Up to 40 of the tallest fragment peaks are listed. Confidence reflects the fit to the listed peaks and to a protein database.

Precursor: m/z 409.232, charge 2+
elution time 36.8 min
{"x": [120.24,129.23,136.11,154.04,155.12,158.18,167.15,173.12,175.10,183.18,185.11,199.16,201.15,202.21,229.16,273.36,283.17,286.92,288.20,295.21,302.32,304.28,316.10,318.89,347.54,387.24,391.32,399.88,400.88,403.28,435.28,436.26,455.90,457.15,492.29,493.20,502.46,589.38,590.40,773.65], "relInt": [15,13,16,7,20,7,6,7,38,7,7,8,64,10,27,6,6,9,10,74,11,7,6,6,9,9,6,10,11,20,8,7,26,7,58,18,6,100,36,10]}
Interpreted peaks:
175.10	y1
288.20	y2
435.28	y3
492.29	y4
589.38	y5
295.21	y5^2
229.16	b2
158.18	y1-NH3
201.15	a2
120.24	imm. F
493.20	y4 M+1
590.40	y5 M+1
ID: VEPGFIR
Certainty: confident, 99%
Calculated monoisotopic mass: 816.4494 Da | Bond coverage: 5 of 6 | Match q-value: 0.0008 | Precursor neutral mass: 816.449 Da

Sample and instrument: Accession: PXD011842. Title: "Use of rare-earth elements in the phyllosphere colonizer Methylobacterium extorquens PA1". Biological source: Methylorubrum extorquens PA1. The sample: strain: PA1; material: bacterial cells; setting: in planta (Arabidopsis thaliana phyllosphere). Digested with trypsin. MS2 spectra: HCD, acquired on Orbitrap Fusion. Low-resolution MS/MS; allow 0.5 m/z on fragment masses.